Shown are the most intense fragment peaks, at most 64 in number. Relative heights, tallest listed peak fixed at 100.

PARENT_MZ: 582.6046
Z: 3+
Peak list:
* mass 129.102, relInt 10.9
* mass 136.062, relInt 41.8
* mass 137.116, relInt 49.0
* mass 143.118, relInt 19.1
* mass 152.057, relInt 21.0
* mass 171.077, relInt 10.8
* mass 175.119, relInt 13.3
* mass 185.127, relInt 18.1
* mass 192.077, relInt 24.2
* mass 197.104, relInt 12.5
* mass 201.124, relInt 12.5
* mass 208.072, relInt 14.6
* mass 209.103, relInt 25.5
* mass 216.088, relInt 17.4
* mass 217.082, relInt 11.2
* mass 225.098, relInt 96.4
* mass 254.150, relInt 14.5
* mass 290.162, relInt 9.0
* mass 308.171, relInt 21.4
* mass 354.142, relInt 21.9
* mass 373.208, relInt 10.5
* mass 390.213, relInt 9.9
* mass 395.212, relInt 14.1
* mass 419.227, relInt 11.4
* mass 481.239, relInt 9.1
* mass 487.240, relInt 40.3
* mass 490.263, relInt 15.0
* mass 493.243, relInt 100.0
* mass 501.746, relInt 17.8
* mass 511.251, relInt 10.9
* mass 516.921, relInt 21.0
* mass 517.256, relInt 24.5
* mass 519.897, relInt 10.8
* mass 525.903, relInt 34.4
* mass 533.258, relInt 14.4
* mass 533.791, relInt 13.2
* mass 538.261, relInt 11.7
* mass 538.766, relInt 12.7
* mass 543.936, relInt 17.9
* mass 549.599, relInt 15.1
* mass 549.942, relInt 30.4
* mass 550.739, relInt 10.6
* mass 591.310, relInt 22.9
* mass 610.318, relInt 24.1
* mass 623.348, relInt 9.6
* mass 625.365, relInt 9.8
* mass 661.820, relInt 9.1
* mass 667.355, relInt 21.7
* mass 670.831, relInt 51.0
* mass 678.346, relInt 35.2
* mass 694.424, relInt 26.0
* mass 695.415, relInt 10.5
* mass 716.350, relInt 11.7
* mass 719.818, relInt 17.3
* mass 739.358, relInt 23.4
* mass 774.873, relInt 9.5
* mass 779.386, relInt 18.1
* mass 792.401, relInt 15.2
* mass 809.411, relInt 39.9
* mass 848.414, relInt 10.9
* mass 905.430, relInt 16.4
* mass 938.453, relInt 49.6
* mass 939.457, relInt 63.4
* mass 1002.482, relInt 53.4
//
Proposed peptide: VAHSDK[Label:13C(6)15N(2)]PGS[Phospho]TSTASFR[Label:13C(6)15N(4)]
How sure: probable, 95%
Mods: a heavy SILAC label on K6, phosphorylation on S9 and a heavy SILAC label on R16
Monoisotopic mass: 1744.7900 Da
Precursor mass error: +1.1 ppm
Bond coverage: 10 of 15
Taxon: Homo sapiens
Order not shown by the fragments: V1-A2, D5-K6, P7-S9, S14-F15
Peak annotations:
mz,ion
185.127,y1
419.227,y3
490.263,y4
591.310,y5
678.346,y6
779.386,y7
550.739,y10++
719.818,y13++
525.903,y14+++
308.171,b3
395.212,b4
848.414,y8-H3PO4
905.430,y9-H3PO4
1002.482,y10-H3PO4
501.746,y10-H3PO4++
670.831,y13-H3PO4++
739.358,y14-H3PO4++
774.873,y15-H3PO4++
290.162,b3-H2O
143.118,a2
549.942,p-H3PO4+++

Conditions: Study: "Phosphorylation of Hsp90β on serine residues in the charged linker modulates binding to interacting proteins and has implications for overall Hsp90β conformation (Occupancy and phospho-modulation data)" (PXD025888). organism=Homo sapiens. The data come from Orbitrap Fusion.